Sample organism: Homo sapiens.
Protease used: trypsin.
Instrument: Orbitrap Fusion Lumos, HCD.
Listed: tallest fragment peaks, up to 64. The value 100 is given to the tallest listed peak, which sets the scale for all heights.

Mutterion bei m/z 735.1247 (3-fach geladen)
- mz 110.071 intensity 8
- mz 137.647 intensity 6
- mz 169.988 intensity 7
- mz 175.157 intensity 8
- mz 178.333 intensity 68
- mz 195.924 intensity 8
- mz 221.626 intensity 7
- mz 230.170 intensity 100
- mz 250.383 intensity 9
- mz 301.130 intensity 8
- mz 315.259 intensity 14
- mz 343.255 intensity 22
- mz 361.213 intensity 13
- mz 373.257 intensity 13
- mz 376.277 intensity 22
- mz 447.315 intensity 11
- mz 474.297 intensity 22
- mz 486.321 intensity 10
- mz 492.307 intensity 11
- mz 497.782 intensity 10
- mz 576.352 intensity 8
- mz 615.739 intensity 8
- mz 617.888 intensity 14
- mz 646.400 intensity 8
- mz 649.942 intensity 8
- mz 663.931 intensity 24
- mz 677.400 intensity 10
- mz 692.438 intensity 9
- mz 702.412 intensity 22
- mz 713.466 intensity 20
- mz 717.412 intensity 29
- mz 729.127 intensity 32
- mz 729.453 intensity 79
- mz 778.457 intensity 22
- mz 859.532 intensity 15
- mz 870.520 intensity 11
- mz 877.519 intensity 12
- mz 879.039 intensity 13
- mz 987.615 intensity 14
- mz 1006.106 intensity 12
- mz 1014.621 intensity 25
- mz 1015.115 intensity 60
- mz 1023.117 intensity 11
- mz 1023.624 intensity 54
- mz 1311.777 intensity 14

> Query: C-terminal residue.
Lysine (K).

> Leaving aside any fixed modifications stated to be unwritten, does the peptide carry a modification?
Yes (a TMT 6/10/11-plex tag on K2, a TMT 6/10/11-plex tag on K7 and a TMT 6/10/11-plex tag on K13).

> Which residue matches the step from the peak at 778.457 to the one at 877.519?
The interval measures 99.062 and matches valine (V), residue mass 99.068.

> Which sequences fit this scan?
QK[TMT6plex]LQLEK[TMT6plex]VTTEAK[TMT6plex]
Certainty: high, 99%
Other candidates: none

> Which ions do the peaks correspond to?
376.277 is y1, 447.315 is y2, 576.352 is y3, 677.400 is y4, 778.457 is y5, 877.519 is y6, 617.888 is y7++, 859.532 is y11++, 692.438 is y12+++, 486.321 is b2, 663.931 is b7++, 713.466 is b8++, 879.039 is b11++, 870.520 is b11-NH3++, 729.127 is prec-H2O+++, 729.453 is prec-NH3+++, 230.170 is cleaved tag